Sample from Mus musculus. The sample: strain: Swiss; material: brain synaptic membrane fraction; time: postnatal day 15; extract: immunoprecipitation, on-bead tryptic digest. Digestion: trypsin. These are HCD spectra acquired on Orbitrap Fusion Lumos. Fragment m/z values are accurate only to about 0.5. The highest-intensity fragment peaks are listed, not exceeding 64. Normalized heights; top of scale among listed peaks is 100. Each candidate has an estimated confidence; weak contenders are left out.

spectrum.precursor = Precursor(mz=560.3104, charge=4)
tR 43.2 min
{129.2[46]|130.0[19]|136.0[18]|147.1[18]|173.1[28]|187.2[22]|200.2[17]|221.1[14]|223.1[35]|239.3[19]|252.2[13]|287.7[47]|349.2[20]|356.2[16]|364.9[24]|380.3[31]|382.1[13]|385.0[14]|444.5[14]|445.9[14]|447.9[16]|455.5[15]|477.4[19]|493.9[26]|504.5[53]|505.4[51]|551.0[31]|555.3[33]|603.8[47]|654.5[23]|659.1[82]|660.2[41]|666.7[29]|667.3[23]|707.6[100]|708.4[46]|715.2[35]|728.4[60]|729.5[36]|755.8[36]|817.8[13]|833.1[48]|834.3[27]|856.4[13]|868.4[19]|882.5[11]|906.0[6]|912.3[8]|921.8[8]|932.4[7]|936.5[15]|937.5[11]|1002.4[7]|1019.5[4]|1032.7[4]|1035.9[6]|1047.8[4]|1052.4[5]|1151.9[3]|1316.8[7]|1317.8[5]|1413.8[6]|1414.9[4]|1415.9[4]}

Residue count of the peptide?
The peptide has 21 residues.

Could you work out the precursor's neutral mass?
First m/z − 1.00728, then × 4: 2237.212 Da.

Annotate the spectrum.
| m/z | ion |
|---|---|
| 147.1 | y1 |
| 654.5 | y5 |
| 1316.8 | y11 |
| 659.1 | y11^2 |
| 1413.8 | y12 |
| 707.6 | y12^2 |
| 755.8 | y13^2 |
| 504.5 | y13^3 |
| 833.1 | y15^2 |
| 380.3 | b4 |
| 477.4 | b5 |
| 239.3 | b5^2 |
| 287.7 | b6^2 |
| 728.4 | b8 |
| 364.9 | b8^2 |
| 1019.5 | b11 |
| 129.2 | y1-H2O |
| 136.0 | Y immonium |
| 729.5 | b8 M+1 |
| 1317.8 | y11 M+1 |
| 1414.9 | y12 M+1 |

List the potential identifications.
KPPGPPPGPPPPQVLQMYGRK, probability 0.99

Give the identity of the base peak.
Assignment for m/z 707.6: y12^2, i.e. the last 12 residues (PPPQVLQMYGRK), charge 2+.

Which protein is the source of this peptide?
WW domain-binding protein 11 (Wbp11, Q923D5), residues 198 to 218.

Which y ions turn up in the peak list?
y1, y5, y11, y12, y13 and y15.

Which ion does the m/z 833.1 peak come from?
m/z 833.1 represents y15^2, namely the last 15 residues (PGPPPPQVLQMYGRK), charge 2+.